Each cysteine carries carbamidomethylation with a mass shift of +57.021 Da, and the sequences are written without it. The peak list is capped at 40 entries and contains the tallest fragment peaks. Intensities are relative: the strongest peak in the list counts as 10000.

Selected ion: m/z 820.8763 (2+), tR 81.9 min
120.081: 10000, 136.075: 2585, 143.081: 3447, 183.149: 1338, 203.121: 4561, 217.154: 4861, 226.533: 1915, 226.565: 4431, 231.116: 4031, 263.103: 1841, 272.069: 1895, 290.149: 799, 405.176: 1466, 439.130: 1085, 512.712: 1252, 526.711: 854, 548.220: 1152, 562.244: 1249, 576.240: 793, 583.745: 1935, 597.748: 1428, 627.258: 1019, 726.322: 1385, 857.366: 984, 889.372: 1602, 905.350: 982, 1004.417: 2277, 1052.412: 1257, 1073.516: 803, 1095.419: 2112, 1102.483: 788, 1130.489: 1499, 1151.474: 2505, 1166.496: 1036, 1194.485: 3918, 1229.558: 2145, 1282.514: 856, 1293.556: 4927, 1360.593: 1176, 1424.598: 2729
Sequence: AAFDYAM[Oxidation]DHGVVMVV - 99%
Molecular formula: C73H109N17O22S2
Intensity explained: 64%
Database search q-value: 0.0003
Organism: Fervidobacterium changbaicum
Measured neutral mass: 1639.738 Da
Specificity: one end was not made by the enzyme
Residues the ladder does not order: A6-G10
Labelled peaks:
  217.154 y2
  1073.516 y10
  143.081 b2
  290.149 b3
  405.176 b4
  1095.419 b10
  1194.485 b11
  597.748 b11++
  1293.556 b12
  1424.598 b13
  1130.489 b11-CH4SO
  1229.558 b12-CH4SO
  1360.593 b13-CH4SO
  1166.496 a11
  203.121 internal VM-CO
  231.116 internal VM
  263.103 internal FD
  120.081 immonium F
  136.075 immonium Y

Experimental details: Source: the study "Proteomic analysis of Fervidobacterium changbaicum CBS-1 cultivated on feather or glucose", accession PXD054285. Sample species: Fervidobacterium changbaicum. Experimental condition: strain: CBS-1; genome: CP026721. Protease: trypsin. MS/MS acquired on Orbitrap Exploris 480.